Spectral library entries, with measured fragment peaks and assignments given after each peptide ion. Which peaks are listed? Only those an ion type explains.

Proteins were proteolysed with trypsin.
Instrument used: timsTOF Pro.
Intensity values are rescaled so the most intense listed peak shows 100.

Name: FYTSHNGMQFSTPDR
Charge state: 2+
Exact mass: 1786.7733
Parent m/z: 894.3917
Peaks
311.138, 1 [b2]
488.248, 2 [y4]
575.272, 4 [y5]
636.278, 1 [b5]
722.340, 1 [y6]
730.321, 1 [y13-H2O²⁺]
750.321, 4 [b6]
807.343, 2 [b7]
850.404, 2 [y7]
1038.460, 2 [y9]
1039.463, 2 [y9 iso1]
1066.442, 1 [b9]
1152.506, 4 [y10]
1289.565, 6 [y11]
1376.600, 6 [y12]
1477.647, 10 [y13]
1787.777, 100 [precursor]
END
How sure: confident

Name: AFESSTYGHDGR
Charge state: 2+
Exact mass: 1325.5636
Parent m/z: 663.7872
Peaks
219.109, 6 [b2]
347.163, 13 [y3]
348.152, 9 [b3]
364.149, 4 [int. FES]
435.183, 7 [b4]
481.706, 5 [b9-H2O²⁺]
490.211, 7 [y9²⁺]
504.204, 4 [b5-H2O]
524.216, 4 [y5-NH3]
541.247, 41 [y5]
545.729, 4 [y10-H2O²⁺]
546.230, 28 [y10-NH3²⁺]
554.739, 7 [y10²⁺]
605.262, 5 [b6-H2O]
628.270, 20 [y11²⁺]
655.282, 4 [precursor-NH3²⁺]
655.789, 5 [precursor-NH3²⁺ iso1]
704.309, 57 [y6]
788.330, 5 [y7-NH3]
805.357, 44 [y7]
892.389, 32 [y8]
979.419, 66 [y9]
1108.454, 62 [y10]
1326.567, 100 [precursor]
END
How sure: confident

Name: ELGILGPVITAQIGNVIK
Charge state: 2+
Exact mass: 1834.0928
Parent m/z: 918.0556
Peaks
300.155, 17 [b3]
367.233, 28 [int. LGPV]
385.244, 29 [a4]
395.228, 13 [b4-H2O]
413.238, 45 [b4]
498.328, 18 [a5]
508.312, 20 [b5-H2O]
526.321, 39 [b5]
530.328, 16 [y5]
555.348, 22 [a6]
565.330, 16 [b6-H2O]
583.344, 29 [b6]
626.886, 12 [y12²⁺]
627.386, 15 [y12²⁺ iso1]
643.411, 15 [y6]
655.394, 20 [y13²⁺]
680.397, 5 [b7]
751.468, 6 [a8]
754.445, 6 [y7-NH3]
761.449, 5 [b8-H2O]
771.469, 17 [y7]
779.463, 25 [b8]
842.507, 22 [y8]
892.543, 12 [b9]
943.553, 60 [y9]
1056.641, 36 [y10]
1252.765, 42 [y12]
1309.779, 67 [y13]
1422.867, 89 [y14]
1535.947, 7 [y15]
1592.967, 17 [y16]
1835.096, 100 [precursor]
END
How sure: confident